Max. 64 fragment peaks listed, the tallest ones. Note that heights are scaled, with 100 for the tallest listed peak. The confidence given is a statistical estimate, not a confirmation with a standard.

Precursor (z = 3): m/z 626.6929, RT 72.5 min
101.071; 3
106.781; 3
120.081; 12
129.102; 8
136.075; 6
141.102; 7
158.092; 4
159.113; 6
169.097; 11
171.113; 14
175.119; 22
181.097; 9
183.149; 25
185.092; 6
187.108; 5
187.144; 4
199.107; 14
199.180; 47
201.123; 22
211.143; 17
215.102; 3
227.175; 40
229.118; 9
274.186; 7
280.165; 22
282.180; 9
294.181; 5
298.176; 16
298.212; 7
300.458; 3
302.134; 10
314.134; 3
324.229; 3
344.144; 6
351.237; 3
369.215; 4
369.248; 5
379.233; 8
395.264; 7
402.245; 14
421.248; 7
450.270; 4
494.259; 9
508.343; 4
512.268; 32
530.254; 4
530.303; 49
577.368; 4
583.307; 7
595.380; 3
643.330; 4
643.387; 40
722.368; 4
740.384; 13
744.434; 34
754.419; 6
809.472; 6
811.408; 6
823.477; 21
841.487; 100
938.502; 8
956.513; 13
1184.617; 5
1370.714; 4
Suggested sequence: LLAPLSVDIDPTIQQVR
Posterior probability: 99%
Competing matches: none
Modifications: none; Precursor mass error: -2.8 ppm; Explained intensity: 85%; Backbone bonds with an ion: 15 of 16; Protein's organism: Mus musculus; Observed mass: 1877.057 Da; Peptide ends: one end was not made by the enzyme
Labelled peaks: 175.119 y1+, 274.186 y2+, 402.245 y3+, 530.303 y4+, 643.387 y5+, 744.434 y6+, 841.487 y7+, 421.248 y7++, 956.513 y8+, 1184.617 y10+, 1370.714 y12+, 227.175 b2+, 298.212 b3+, 395.264 b4+, 508.343 b5+, 595.380 b6+, 809.472 b8+, 158.092 y1-NH3+, 823.477 y7-H2O+, 938.502 y8-H2O+, 577.368 b6-H2O+, 199.180 a2+, 141.102 internal-AP-CO, 159.113 internal-SV-CO, 169.097 internal-AP, 171.113 internal-PT-CO, 181.097 internal-PT-H2O, 183.149 internal-PL-CO, 187.108 internal-SV, 199.107 internal-PT, 201.123 internal-LS, 211.143 internal-PL, 215.102 internal-VD, 229.118 internal-DI, 280.165 internal-PLS-H2O, 282.180 internal-LAP, 298.176 internal-PLS, 302.134 internal-SVD, 314.134 internal-DPT, 344.144 internal-DID, 369.215 internal-APLS, 512.268 internal-PLSVD, 101.071 immonium Q

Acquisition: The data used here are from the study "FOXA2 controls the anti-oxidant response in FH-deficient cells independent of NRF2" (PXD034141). This sample is of Mus musculus origin. The sample: strain: Fh1fl/fl cell line; material: cells; genotype: wild type (Fh1 floxed); time: 48 hours culture; extract: RIME immunoprecipitation, on-bead tryptic digest. Proteolysis was carried out with trypsin. Fragmentation by HCD; spectra measured on Q Exactive HF.